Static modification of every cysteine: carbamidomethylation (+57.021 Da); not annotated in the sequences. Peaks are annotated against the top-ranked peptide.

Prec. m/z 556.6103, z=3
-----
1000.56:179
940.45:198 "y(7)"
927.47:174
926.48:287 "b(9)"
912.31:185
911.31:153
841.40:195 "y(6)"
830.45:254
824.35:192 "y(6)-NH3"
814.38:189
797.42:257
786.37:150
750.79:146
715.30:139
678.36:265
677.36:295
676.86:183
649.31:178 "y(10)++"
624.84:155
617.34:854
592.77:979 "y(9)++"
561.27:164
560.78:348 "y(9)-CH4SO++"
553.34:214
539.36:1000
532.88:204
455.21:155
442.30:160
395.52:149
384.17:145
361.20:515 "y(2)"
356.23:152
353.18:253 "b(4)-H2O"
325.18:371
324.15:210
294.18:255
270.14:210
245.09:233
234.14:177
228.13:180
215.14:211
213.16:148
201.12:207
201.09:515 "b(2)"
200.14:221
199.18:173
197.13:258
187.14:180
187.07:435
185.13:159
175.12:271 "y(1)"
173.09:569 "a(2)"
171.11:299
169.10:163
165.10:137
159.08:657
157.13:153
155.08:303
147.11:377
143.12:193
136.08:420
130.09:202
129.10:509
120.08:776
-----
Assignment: EAAVIPM(+15.99)VVEHDWR
Conf.: 98%
Formula: C74H114N20O22S
Calculated monoisotopic mass: 1666.8137 Da
Precursor mass error: -2.8 ppm
Matched intensity: 25%
Backbone bonds with an ion: 8 of 13
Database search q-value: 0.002
Protein match: G-patch domain and KOW motifs-containing protein homolog 1 (gkow-1, Q21924)
Protein positions: 79-92
Measured neutral mass: 1666.809 Da

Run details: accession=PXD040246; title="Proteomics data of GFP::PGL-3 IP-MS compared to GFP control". The material is from Caenorhabditis elegans. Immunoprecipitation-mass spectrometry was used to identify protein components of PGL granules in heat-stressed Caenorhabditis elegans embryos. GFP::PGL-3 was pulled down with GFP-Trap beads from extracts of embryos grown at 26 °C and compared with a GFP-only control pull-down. Sample conditions: material: embryos; treatment: heat stress (26 °C); extract: GFP-Trap immunoprecipitation. enzyme=trypsin. Mass spectrometer Orbitrap Exploris 480, fragmentation HCD.